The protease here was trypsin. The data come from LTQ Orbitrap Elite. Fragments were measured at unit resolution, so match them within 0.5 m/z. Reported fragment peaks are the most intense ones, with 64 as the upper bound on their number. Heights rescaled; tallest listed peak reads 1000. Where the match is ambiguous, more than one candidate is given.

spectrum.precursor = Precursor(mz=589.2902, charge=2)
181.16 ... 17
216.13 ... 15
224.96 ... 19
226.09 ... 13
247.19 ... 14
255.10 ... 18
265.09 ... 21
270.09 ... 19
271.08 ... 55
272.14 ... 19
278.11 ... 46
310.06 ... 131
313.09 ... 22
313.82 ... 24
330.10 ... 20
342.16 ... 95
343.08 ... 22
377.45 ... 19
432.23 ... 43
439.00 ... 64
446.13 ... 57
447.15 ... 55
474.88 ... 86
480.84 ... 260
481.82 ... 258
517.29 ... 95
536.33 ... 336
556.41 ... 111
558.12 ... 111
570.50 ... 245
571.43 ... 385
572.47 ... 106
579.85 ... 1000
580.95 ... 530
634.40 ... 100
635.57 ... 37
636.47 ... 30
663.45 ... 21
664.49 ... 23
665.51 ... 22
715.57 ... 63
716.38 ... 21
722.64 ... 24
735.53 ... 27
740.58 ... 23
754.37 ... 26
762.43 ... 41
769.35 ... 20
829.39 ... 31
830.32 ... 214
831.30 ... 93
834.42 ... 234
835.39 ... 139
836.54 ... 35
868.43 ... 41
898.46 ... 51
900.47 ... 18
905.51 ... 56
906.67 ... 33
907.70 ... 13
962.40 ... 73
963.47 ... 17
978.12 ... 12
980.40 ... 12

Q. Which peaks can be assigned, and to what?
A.
p-H2O++: 579.85
y6+: 830.32
y2+: 310.06
y6+ M+1: 831.30
y7+: 962.40
y3+: 439.00
b4-NH3+: 446.13
b7+: 868.43
b3-H2O+: 330.10
y7+ M+1: 963.47

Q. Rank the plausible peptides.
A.
- NTK[Label:2H(4)]DEFEER[Label:13C(6)]	very strong

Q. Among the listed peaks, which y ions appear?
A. y2, y3, y6 and y7.

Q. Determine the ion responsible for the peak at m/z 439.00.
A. Peak m/z 439.00 -> y3+: the last 3 residues (EER), charge 1+.